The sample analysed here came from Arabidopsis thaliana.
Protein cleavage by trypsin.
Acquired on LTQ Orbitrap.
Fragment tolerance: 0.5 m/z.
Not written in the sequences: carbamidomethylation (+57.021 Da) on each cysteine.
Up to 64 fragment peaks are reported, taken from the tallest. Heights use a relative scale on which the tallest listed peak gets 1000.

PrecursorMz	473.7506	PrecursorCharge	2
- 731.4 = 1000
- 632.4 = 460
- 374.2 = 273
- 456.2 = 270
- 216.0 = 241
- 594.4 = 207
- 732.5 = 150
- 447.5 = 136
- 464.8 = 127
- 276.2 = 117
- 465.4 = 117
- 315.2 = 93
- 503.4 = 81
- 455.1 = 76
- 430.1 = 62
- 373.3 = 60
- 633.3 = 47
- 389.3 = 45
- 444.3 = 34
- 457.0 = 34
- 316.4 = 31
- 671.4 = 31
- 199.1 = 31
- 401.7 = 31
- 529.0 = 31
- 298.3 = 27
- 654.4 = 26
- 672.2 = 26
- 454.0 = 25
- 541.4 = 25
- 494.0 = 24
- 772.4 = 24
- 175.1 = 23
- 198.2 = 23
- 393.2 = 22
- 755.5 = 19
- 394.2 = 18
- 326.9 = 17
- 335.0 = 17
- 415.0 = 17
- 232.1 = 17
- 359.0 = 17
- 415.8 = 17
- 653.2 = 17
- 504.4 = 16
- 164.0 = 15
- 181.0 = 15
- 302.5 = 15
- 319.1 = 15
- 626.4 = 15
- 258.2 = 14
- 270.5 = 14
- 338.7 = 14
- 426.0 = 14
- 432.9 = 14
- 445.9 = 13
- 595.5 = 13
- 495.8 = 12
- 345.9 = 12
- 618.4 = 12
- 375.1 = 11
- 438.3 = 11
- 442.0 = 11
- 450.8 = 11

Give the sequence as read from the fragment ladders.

The precursor has m/z 473.7506 and charge 2+, which gives a neutral mass of 945.487 Da.

y-ion ladder, read starting at the C-terminus, from H2O plus a proton (19.018):
y1 175.1: +156.1 = R
y2 276.2: +101.1 = T
y3 389.3: +113.1 = L/I
y4 503.4: +114.1 = N
y5 632.4: +129.0 = E
y6 731.4: +99.0 = V
Final y -> MH+: 215.1 = possibly K/Q + S, or N + T

Series: b; read from: N-terminus; start: a proton (1.007):
b2 216.0: +215.0 = possibly K/Q + S, or N + T
b3 315.2: +99.2 = V
b4 444.3: +129.1 = E
b6 671.4: +227.1 = possibly A + R, or K/Q + V, or L/I + N
b7 772.4: +101.0 = T
Going from the last b ion to the whole peptide (MH+ minus water): 156.1 = R

These singly charged ions give only part of the sequence: {215.0}VENLTR. L = Leu or Ile.

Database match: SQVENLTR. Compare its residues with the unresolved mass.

SQ weighs 215.091, for the gap of 215.0.
The whole peptide comes to 945.488 Da, against 945.487 measured.

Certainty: 0.99
Identified fragments: y1+ 175.1 | y2+ 276.2 | y3+ 389.3 | y4+ 503.4 | y5+ 632.4 | y6+ 731.4 | b2+ 216.0 | b3+ 315.2 | b4+ 444.3 | b6+ 671.4 | b7+ 772.4 | b2-H2O+ 198.2 | b2-NH3+ 199.1 | b3-NH3+ 298.3 | b5-NH3+ 541.4 | b6-NH3+ 654.4 | p-H2O++ 464.8 | y4+ isotope 504.4 | y5+ isotope 633.3 | y6+ isotope 732.5